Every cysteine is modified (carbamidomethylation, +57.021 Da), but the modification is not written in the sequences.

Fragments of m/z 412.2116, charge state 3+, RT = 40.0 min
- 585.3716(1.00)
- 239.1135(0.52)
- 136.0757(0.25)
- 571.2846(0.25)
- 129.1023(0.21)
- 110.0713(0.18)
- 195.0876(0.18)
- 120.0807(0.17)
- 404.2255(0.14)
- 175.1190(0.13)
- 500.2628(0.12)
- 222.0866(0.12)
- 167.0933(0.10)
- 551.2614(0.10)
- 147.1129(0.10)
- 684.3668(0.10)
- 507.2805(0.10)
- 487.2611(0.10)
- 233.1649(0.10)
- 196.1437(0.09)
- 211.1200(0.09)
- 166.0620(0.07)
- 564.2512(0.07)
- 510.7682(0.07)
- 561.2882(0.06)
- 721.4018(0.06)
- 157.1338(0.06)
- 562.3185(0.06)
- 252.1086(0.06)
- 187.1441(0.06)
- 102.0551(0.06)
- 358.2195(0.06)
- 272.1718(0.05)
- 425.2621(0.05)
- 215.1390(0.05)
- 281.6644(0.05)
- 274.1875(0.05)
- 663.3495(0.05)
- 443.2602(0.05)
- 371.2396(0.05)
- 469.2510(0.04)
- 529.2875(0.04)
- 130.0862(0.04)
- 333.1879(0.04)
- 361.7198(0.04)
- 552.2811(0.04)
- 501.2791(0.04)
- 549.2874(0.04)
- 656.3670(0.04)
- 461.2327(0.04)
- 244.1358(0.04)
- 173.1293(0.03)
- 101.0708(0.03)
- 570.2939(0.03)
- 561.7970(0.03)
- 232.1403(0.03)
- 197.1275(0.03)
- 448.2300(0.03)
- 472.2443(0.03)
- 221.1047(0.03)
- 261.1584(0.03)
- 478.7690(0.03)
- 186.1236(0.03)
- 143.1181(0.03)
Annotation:
  175.1190 y1
  232.1403 y2
  333.1879 y3
  404.2255 y4
  551.2614 y5
  571.2846 b5
  684.3668 b6
  487.2611 y5-CH4SO
Match: IRDDAIM[+15.9949]ATGR (strong)
Modifications: oxidation on M7; Formula: C49H87N17O18S; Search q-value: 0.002; Precursor neutral mass: 1233.613 Da

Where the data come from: The proteins had been digested by trypsin. MS/MS on Orbitrap Exploris 480, fragmentation by HCD.